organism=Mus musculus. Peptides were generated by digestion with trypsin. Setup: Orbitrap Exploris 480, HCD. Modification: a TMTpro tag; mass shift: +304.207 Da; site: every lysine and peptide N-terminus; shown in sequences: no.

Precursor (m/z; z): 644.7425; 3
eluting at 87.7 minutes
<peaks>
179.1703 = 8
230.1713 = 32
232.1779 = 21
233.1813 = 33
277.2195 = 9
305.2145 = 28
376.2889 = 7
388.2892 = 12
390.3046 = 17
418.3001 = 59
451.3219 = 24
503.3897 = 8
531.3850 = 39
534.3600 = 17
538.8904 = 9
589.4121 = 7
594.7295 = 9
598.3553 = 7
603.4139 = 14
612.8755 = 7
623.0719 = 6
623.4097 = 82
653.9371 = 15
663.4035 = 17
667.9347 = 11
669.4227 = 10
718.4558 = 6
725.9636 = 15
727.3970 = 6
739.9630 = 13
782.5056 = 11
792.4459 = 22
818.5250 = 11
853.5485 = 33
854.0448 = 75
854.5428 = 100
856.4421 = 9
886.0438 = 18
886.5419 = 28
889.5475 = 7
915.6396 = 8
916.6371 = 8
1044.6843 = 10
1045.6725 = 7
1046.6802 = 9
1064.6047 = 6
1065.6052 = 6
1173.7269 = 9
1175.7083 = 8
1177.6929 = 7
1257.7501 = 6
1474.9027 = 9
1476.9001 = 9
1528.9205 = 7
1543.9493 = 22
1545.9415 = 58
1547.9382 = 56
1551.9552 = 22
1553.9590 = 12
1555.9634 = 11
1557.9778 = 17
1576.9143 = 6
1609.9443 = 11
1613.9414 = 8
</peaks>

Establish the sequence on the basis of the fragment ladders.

The neutral mass is 1931.206 Da for the 3+ precursor at m/z 644.7425.

Beginning at water plus a proton (19.018), read the y ions from the C-terminus:
y1 451.3219: +432.3041 = K(+304.21)
y2 598.3553: +147.0334 = M(+15.99)
y3 727.3970: +129.0417 = E
y4 856.4421: +129.0451 = E
Mass difference, last y ion to MH+: 1075.77 = unidentified residues

b ladder from the N-terminus, baseline proton = 1.007:
b1 418.3001: +417.2928 = L/I with the terminal +304.21
b2 531.3850: +113.0849 = L/I

Across the two ladders, b 531.3850 to the complement of y 856.4421: 545.39 = a gap (could be K(+304.21) + L/I, in either order)

What the steps support is LL[545.39]EEM[Oxidation]K; they leave the rest open. L is written for L/I.

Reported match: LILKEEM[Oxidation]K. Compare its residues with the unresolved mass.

LK[TMTpro] weighs 545.386, for the gap of 545.39.
Calculated mass 1931.195 Da; observed 1931.206 Da.

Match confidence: confident, 99%
Annotated peaks: {"p-64(3+)": 623.4097, "b1": 418.3001, "b2": 531.3850, "tag ion": 305.2145, "y1": 451.3219, "y4-64": 792.4459, "y3-64": 663.4035, "a1": 390.3046, "y2-64": 534.3600, "b5(2+)": 603.4139, "b6(2+)": 667.9347, "y4": 856.4421, "b4(2+)": 538.8904, "a2": 503.3897, "y2": 598.3553, "y3": 727.3970}